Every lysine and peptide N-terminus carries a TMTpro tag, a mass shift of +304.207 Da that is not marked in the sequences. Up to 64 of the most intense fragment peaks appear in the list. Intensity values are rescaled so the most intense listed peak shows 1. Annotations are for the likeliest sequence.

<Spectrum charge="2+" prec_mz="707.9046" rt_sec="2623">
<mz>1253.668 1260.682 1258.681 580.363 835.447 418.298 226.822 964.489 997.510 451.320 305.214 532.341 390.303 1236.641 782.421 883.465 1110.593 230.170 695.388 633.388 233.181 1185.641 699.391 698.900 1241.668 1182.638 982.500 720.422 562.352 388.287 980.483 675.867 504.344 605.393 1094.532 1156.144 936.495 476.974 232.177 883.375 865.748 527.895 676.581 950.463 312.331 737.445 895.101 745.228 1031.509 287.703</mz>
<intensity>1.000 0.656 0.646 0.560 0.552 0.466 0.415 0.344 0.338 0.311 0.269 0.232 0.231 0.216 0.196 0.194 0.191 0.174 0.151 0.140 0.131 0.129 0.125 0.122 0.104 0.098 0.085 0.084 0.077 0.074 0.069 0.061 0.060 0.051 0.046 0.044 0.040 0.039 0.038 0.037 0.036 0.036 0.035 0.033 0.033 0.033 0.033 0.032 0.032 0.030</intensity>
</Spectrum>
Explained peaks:
* 305.214 = cleaved tag
* 390.303 = a1
* 418.298 = b1
* 451.320 = y1
* 504.344 = a2
* 532.341 = b2
* 562.352 = y2-H2O
* 580.363 = y2
* 605.393 = a3
* 633.388 = b3
* 695.388 = y3
* 698.900 = parent-H2O²⁺
* 699.391 = parent-NH3²⁺
* 720.422 = b4
* 782.421 = y4
* 835.447 = b5
* 883.465 = y5
* 936.495 = a6
* 964.489 = b6
* 980.483 = y6-NH3
* 997.510 = y6
Sequences that fit:
1) LNTSDEK - 0.99
Elemental formula: C48[13C]14H105N11[15N]4O21
Protein: Uncharacterized protein (Bd0746, Q6MPU5)
Protein's organism: Bdellovibrio bacteriovorus
Order not shown by the fragments: none

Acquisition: Sample origin: Bdellovibrio bacteriovorus HD100. Recorded for this sample: strain: HD100 and K-12 MG1655; material: cell pellet; genotype: wild type; medium: Ca/HEPES buffer. Digestion enzyme: trypsin. Instrument of acquisition: Orbitrap Fusion Lumos.